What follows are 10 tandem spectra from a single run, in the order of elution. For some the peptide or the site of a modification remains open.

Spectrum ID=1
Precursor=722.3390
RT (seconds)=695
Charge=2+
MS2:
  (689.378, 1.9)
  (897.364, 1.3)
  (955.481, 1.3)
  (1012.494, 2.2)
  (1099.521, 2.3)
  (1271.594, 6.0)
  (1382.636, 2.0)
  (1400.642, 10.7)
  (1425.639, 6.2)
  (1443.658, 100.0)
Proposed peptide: [Carbamyl]-EATSGHEAALSAEK (outside chance)
Neutral mass: 1442.663 Da
Peak identities:
689.38	y7
897.36	b9
955.48	y9
1012.49	y10
1099.52	y11
1271.59	y13
1443.66	parent

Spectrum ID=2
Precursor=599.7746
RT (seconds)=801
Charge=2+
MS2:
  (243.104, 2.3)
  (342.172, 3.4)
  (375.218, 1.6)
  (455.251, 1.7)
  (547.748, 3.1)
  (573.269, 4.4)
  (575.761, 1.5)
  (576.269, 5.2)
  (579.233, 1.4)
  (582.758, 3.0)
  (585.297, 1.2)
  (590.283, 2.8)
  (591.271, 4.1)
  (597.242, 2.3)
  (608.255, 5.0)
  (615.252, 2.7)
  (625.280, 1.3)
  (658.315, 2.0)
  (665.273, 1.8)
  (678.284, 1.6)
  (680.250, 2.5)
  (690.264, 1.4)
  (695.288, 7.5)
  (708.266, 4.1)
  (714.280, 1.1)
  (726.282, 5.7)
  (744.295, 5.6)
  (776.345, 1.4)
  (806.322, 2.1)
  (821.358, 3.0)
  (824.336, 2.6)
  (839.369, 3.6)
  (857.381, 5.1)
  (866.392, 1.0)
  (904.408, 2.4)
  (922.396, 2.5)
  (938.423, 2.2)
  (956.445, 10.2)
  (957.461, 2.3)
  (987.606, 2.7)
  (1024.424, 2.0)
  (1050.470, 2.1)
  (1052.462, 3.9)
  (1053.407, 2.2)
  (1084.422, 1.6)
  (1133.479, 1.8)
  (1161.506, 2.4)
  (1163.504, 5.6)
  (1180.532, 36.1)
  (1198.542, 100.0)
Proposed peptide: NQVLESEVEK, carrying an aluminium ion in place of three protons (+23.958 Da) at an undetermined site (probable)
Neutral mass: 1197.535 Da
Peak identities:
243.10	b2
342.17	b3
375.22	y3
455.25	b4
591.27	parent-NH3++
608.26	b5
695.29	b6
726.28	y6-H2O
744.30	y6
806.32	b7-H2O
824.34	b7
839.37	y7-H2O
857.38	y7
938.42	y8-H2O
956.45	y8
1052.46	b9
1198.54	parent

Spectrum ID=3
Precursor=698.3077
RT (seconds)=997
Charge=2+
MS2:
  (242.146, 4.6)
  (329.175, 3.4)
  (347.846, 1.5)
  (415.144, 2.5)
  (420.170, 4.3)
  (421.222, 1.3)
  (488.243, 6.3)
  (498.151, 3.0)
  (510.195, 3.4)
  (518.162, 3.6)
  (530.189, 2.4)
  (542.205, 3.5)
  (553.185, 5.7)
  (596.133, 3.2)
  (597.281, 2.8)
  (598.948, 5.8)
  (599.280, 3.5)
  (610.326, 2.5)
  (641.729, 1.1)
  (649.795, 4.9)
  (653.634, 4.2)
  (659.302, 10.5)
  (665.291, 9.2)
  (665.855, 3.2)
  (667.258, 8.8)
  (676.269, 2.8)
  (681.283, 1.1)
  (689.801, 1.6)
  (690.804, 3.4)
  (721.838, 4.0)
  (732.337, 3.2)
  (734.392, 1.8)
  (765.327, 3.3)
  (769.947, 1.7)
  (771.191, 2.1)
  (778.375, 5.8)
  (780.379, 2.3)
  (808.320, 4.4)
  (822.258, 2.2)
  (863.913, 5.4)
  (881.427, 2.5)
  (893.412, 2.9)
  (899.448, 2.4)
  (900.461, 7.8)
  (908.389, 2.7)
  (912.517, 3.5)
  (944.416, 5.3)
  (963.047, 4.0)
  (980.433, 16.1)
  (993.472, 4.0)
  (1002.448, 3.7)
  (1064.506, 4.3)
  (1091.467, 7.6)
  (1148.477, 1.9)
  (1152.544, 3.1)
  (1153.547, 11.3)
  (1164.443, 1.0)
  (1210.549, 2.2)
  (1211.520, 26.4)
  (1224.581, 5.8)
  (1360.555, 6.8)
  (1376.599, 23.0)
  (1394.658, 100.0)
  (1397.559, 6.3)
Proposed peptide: NATESDINFNDR (probable)
PTMs: none | Explained intensity: 11% | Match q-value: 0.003 | Neutral mass: 1394.601 Da
Peak identities:
665.29	y5
689.80	parent-NH3++
778.38	y6
893.41	y7
980.43	y8
1091.47	y9-H2O

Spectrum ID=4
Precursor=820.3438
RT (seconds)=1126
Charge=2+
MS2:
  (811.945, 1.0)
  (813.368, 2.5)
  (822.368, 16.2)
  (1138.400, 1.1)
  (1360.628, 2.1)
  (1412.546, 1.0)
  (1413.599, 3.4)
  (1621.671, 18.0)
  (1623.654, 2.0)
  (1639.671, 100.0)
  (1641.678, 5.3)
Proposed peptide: VQALEEANNDLENK + an iron(III) ion in place of three protons (+52.911 Da) (site open) (uncertain)
Neutral mass: 1638.673 Da
Peak identities:
1412.55	y12
1639.67	parent

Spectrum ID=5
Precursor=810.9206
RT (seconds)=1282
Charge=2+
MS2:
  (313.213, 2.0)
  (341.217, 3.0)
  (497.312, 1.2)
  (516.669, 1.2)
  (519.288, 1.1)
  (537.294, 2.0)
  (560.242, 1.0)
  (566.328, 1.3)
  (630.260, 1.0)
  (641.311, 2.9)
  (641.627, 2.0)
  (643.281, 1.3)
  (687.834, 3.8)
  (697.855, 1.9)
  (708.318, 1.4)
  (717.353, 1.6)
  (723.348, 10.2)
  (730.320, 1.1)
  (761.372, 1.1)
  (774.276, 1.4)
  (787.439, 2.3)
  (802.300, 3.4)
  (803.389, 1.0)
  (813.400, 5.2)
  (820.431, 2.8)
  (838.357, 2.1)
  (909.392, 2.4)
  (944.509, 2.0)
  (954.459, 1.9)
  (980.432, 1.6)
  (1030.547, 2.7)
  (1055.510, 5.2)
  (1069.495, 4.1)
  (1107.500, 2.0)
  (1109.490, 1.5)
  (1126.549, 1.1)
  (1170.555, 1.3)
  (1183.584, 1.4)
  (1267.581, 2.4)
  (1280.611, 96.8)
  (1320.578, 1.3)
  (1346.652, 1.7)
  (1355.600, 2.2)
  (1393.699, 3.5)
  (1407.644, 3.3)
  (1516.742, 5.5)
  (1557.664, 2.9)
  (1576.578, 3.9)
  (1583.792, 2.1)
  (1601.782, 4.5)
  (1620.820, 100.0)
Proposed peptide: VGAIPGATYSTGVGSGAR (probable)
PTMs: none | Explained intensity: 68% | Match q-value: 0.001 | Neutral mass: 1619.827 Da
Peak identities:
341.22	b4
566.33	b7
761.37	y17++
954.46	y10
1055.51	y11
1126.55	y12
1280.61	y14
1393.70	y15
1620.82	parent

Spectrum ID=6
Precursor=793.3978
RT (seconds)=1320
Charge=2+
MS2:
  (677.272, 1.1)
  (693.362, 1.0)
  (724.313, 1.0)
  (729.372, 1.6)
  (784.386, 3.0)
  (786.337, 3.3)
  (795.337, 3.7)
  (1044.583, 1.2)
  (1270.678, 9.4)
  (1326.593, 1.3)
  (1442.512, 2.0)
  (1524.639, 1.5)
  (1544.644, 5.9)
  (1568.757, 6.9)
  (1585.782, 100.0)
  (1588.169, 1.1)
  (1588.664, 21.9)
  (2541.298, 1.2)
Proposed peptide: EADPELEKEDGLLK (probable)
PTMs: none | Explained intensity: 10% | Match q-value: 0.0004 | Neutral mass: 1584.781 Da
Peak identities:
693.36	y12++
784.39	parent-H2O++
1044.58	y9
1270.68	y11
1326.59	b12

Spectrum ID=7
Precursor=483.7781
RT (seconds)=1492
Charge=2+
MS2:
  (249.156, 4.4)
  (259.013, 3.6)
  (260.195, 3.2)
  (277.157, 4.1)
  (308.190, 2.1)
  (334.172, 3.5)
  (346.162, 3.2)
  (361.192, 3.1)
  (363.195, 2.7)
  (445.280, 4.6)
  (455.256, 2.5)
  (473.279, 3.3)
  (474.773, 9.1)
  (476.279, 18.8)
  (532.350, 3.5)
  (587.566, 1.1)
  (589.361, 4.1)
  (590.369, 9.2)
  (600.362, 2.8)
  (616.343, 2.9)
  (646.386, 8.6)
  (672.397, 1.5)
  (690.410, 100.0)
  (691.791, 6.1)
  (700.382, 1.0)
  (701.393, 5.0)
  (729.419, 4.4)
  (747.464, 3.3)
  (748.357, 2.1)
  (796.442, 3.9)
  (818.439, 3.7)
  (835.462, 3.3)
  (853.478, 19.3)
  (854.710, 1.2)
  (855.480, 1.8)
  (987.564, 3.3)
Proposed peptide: LYTLISTR (secure)
PTMs: none | Explained intensity: 65% | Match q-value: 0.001 | Neutral mass: 965.542 Da
Peak identities:
249.16	a2
277.16	b2
363.20	y3
473.28	b4-H2O
474.77	parent-H2O++
476.28	y4
589.36	y5
672.40	y6-H2O
690.41	y6
835.46	y7-H2O
853.48	y7

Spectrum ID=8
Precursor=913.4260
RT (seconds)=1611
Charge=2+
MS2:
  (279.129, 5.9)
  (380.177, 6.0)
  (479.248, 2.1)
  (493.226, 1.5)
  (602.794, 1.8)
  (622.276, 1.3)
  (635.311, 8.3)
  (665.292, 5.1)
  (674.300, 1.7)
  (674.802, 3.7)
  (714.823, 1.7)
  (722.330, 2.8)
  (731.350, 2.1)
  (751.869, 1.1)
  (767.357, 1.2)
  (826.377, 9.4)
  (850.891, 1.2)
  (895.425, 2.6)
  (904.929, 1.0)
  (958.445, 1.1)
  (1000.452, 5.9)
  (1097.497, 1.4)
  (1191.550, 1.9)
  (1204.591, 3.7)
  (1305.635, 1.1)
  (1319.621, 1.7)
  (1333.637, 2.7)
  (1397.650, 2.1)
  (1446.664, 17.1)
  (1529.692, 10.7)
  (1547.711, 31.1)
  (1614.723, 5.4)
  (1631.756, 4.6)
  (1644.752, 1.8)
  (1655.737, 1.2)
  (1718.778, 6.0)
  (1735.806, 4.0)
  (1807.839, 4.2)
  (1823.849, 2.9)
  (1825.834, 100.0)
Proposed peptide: GIGHC[Carbamidomethyl]TTVSPSSYVTPY (probable)
PTMs: carbamidomethylation on C5 | Explained intensity: 75% | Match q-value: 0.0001 | Neutral mass: 1824.837 Da
Peak identities:
279.13	y2
380.18	y3
479.25	y4
665.29	b13-H2O++
674.30	b13++
714.82	b14-H2O++
826.38	b8
895.43	y8-H2O
1000.45	y9
1097.50	b11
1446.66	b14
1529.69	b15-H2O
1547.71	b15
1644.75	b16
1655.74	y15
1825.83	parent

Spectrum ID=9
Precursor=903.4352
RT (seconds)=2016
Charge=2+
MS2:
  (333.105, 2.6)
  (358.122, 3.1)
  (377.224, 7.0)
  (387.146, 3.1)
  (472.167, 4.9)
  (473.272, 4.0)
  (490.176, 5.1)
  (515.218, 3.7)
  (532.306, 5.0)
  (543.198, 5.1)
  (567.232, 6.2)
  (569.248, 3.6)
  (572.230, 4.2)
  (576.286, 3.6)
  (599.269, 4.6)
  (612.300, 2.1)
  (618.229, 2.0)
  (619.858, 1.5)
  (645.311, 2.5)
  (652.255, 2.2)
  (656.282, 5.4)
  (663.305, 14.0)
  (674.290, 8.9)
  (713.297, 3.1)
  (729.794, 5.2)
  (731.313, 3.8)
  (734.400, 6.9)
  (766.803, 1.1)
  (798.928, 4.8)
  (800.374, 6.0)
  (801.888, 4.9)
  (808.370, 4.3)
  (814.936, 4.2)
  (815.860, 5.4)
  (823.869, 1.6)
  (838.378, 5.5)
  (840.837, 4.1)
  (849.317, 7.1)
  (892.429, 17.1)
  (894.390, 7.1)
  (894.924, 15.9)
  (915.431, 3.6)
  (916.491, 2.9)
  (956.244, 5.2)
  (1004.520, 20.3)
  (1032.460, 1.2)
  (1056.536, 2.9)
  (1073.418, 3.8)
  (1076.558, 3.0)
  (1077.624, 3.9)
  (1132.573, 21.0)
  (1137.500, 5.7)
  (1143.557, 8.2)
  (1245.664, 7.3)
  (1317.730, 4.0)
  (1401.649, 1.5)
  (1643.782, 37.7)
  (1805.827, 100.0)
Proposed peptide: GTDSEALGALDLSGNMVR (secure)
PTMs: none | Explained intensity: 27% | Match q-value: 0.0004 | Neutral mass: 1804.856 Da
Peak identities:
472.17	b5-H2O
490.18	b5
543.20	b6-H2O
576.29	y5
645.31	y6-H2O
656.28	b7-H2O
674.29	b7
713.30	b8-H2O
731.31	b8
894.92	parent-NH3++
915.43	b10
1004.52	y9
1132.57	y11
1143.56	b12
1245.66	y12
1401.65	b15

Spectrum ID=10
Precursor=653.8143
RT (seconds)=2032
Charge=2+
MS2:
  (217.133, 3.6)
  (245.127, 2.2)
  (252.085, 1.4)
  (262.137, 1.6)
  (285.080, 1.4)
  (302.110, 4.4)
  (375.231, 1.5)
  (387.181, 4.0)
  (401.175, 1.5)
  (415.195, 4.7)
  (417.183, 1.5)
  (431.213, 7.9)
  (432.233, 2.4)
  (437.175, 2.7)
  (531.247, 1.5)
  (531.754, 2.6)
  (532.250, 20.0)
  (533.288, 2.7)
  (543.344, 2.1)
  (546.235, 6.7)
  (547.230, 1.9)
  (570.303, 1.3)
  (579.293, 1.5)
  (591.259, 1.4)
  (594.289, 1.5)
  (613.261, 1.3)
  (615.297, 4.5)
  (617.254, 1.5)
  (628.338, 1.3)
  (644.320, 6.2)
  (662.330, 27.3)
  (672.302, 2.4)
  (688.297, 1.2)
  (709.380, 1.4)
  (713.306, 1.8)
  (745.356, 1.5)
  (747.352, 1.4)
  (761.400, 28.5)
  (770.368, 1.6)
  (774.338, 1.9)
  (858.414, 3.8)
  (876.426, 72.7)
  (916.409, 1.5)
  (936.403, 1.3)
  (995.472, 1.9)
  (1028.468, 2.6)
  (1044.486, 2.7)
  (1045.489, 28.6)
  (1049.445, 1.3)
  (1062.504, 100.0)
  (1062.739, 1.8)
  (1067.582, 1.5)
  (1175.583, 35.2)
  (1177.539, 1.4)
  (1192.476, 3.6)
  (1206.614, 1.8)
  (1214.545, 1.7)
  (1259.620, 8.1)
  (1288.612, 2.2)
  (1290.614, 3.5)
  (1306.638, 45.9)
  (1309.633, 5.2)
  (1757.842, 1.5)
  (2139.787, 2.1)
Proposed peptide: MLWDVETGLDK (secure)
PTMs: none | Explained intensity: 70% | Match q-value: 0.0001 | Neutral mass: 1305.614 Da
Peak identities:
217.13	a2
245.13	b2
262.14	y2
302.11	int(WD)
387.18	int(VETG)
415.20	int(LWD)
431.21	b3
432.23	y4
531.75	y9++
533.29	y5
546.24	b4
579.29	y10-H2O++
644.32	y6-H2O
662.33	y6
761.40	y7
774.34	b6
858.41	y8-H2O
876.43	y8
1044.49	y9-H2O
1045.49	b9
1062.50	y9
1175.58	y10

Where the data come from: The biological material was derived from Periconia digitata. The sample: strain: Y3 (CNCM I-4278); material: mycelium. Proteins were cut into peptides with trypsin. The instrument was timsTOF Pro.